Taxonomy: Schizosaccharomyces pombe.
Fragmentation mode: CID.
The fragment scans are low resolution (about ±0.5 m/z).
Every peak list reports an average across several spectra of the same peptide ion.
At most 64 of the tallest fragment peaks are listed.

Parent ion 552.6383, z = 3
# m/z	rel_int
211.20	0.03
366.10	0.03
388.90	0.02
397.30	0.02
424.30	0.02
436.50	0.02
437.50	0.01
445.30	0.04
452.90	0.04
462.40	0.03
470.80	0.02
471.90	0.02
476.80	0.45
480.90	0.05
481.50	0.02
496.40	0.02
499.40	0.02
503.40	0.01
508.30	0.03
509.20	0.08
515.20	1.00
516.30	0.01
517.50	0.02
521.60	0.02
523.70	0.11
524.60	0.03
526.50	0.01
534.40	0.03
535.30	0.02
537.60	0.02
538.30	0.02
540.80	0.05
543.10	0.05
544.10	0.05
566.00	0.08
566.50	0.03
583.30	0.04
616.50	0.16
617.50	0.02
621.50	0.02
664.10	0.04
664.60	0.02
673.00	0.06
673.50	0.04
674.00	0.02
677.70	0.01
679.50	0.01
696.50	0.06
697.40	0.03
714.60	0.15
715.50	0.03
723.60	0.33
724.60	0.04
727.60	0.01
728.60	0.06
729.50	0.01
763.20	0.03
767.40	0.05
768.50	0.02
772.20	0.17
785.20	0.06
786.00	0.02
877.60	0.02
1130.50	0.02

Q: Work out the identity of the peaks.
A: 496.40: y(4), 583.30: y(5) +S, 696.50: y(6) +L, 767.40: y(7) +A, 452.90: y(8)++ +H, 517.50: y(9)++ +E, 1130.50: y(10) +P, 566.00: y(10)++, 616.50: y(11)++ +T, 673.00: y(12)++ +L, 723.60: y(13)++ +T, 772.20: y(14)++ +P, 515.20: y(14)+++, 211.20: b(2) +IP, 445.30: b(8)++, 480.90: b(9)++ +A, 714.60: y(13)-H2O++, 476.80: y(13)-H2O+++, 697.40: y(6) 13C, 768.50: y(7) 13C

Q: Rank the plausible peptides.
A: IPTLTPEHALSVYSK (high)

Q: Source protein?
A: Trehalose-phosphatase (tpp1, P78875), residues 547 to 561.

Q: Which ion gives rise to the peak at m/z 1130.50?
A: The ion at m/z 1130.50 is y(10), corresponding to the last 10 residues (PEHALSVYSK), charge 1+.